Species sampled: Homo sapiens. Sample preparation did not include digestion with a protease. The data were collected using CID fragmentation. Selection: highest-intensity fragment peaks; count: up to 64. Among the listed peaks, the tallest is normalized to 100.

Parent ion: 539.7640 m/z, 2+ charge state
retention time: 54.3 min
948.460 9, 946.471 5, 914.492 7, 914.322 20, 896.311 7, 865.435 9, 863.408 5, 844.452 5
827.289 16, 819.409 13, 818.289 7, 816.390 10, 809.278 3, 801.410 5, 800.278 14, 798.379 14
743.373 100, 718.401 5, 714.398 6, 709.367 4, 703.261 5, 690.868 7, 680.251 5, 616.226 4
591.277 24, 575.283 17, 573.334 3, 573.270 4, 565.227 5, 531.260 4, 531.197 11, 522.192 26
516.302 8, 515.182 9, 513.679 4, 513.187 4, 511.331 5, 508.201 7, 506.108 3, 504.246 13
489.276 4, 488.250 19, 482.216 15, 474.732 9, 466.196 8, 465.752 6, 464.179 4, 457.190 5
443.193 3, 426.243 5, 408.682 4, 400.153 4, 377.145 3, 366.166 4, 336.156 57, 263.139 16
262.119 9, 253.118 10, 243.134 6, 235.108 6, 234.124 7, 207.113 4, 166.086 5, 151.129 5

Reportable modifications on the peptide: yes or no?
Negative.

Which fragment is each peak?
166.09 is y1, 263.14 is y2, 488.25 is y4, 575.28 is y5, 743.37 is y7, 235.11 is b2, 336.16 is b3, 504.25 is b5, 591.28 is b6, 816.39 is b8, 573.27 is b6-H2O, 798.38 is b8-H2O, 207.11 is a2

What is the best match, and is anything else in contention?
AYTPASPQPF, 0.99
Probable co-eluting peptide: NFDSTDM(ox)SF (2+), giving 253.12 is y2, 262.12 is b2, 377.15 is b3, 400.15 is y3, 464.18 is b4, 515.18 is y4, 565.23 is b5, 616.23 is y5, 680.25 is b6, 703.26 is y6, 818.29 is y7, 827.29 is b7, 914.32 is b8